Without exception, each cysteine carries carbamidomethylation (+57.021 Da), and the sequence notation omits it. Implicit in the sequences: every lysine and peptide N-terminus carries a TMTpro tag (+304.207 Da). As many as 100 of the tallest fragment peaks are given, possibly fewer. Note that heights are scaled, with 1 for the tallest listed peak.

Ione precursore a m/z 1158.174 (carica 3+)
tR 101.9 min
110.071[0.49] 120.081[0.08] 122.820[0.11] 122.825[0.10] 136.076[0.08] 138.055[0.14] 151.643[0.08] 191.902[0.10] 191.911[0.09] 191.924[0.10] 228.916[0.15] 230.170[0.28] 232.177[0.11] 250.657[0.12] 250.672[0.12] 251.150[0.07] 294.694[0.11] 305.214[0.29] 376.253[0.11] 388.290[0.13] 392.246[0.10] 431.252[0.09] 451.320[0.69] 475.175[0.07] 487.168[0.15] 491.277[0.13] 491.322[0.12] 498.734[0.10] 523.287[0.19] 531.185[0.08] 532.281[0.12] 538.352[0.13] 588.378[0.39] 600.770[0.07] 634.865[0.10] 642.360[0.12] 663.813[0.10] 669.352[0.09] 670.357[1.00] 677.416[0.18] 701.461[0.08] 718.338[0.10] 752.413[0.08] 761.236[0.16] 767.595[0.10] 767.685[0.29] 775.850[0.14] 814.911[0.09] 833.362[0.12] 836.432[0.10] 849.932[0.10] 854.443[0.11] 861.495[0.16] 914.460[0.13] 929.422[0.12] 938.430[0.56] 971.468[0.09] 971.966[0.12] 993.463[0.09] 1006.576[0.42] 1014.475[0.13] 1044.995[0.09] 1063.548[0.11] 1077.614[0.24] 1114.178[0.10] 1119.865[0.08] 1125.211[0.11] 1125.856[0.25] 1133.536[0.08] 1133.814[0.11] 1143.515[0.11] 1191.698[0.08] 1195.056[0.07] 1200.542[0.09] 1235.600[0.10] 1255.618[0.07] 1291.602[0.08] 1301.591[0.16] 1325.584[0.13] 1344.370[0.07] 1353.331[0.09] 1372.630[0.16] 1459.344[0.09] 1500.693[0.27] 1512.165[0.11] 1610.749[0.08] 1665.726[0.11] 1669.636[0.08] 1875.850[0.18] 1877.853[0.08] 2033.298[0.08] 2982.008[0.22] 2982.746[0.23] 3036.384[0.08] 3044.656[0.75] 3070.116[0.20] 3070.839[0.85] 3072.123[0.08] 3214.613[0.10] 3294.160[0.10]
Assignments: 451.320 y(1), 588.378 y(2), 294.694 y(2)^2, 701.461 y(3), 861.495 y(4), 431.252 y(4)^2, 1063.548 y(6), 532.281 y(6)^2, 1235.600 y(8), 392.246 b(1), 523.287 b(2), 670.357 b(3), 854.443 b(5), 1014.475 b(6), 1143.515 b(7), 1200.542 b(8), 1301.591 b(9), 1372.630 b(10), 1500.693 b(11), 718.338 y(10)-H3PO4^2, 836.432 b(5)-H2O, 642.360 a(3), 531.185 int. PSCEG, 110.071 imm H, 120.081 imm F, 305.214 intact tag
Peptide candidates: {"SMFPSCEGTAQPLDNS[Phospho]MGDSDCLHK": "very strong"}
Calculated monoisotopic mass: 3471.5102 Da | Matched intensity: 33% | Bonds covered: 16 of 24 | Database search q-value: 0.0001 | Taxon: Mus musculus

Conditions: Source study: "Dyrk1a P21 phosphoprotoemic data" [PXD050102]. Sample from Mus musculus. Conditions of this sample: material: whole brain; time: postnatal day 21; extract: phosphopeptide immunoaffinity enrichment. Protease for the digest: trypsin. Note that the data were acquired on Orbitrap Fusion with HCD fragmentation.